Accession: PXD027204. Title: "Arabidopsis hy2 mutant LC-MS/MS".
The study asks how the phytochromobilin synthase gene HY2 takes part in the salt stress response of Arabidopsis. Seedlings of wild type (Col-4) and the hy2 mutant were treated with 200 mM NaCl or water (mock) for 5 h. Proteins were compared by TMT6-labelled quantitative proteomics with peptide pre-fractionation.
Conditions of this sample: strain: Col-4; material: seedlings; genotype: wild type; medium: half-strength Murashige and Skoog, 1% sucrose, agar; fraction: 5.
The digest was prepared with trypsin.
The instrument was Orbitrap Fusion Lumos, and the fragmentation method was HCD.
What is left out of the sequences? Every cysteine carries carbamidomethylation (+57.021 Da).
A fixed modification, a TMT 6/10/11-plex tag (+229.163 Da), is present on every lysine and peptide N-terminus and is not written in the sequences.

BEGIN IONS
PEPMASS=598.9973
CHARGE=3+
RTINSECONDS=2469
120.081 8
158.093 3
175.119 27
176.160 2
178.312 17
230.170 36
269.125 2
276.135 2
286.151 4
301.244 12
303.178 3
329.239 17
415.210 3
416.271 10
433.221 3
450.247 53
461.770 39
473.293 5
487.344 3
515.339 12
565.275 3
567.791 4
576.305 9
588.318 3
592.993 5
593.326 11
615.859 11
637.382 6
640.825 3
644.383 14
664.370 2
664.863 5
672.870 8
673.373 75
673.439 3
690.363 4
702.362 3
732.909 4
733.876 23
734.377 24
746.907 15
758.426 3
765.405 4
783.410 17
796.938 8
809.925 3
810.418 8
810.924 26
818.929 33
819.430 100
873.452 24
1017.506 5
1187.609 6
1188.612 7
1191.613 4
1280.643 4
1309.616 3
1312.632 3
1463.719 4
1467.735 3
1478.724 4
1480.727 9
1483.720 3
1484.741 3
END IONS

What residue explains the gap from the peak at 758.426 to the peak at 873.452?
They sit 115.026 apart, and that matches aspartate (D) (residue mass 115.027).

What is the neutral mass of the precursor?
Subtract 1.00728 from the m/z and multiply the result by 3: 1793.970 Da.

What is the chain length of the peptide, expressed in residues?
Number of residues: 11.

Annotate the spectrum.
mz,ion
673.373,b(8)^2+
450.247,y(3)
461.770,y(5)^2+
230.170,whole tag
175.119,y(1)
873.452,b(6)
734.377,y(10)^2+ M+1
733.876,y(10)^2+
329.239,b(1)
746.907,b(9)^2+
644.383,b(4)
515.339,b(3)
301.244,a(1)
593.326,precursor-17^3+
615.859,b(7)^2+
416.271,b(2)
576.305,y(7)^2+
120.081,immonium F
473.293,internal DK
664.863,b(8)-17^2+
592.993,precursor-18^3+
567.791,y(7)-17^2+
286.151,y(2)-17
690.363,y(9)^2+
1280.643,y(8)
758.426,b(5)
565.275,y(4)
303.178,y(2)
640.825,y(8)^2+
158.093,y(1)-17
487.344,a(3)
588.318,internal DKD
702.362,internal NDKD
433.221,y(3)-17
664.370,b(8)-18^2+
276.135,internal FQ

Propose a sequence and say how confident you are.
1) VSVENDKDFQR - 0.99

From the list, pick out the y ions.
y1, y2, y3, y4, y5, y7, y8, y9 and y10.

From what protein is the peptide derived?
Phosphoethanolamine N-methyltransferase 2 (NMT2, Q944H0), residues 229 to 239; the same sequence is also encoded elsewhere (other genes: 4).

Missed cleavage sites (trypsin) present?
Missed cleavages: 1; C-terminal to K7.

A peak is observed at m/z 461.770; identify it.
The m/z 461.770 peak is y(5)^2+, meaning the last 5 residues (KDFQR), charge 2+.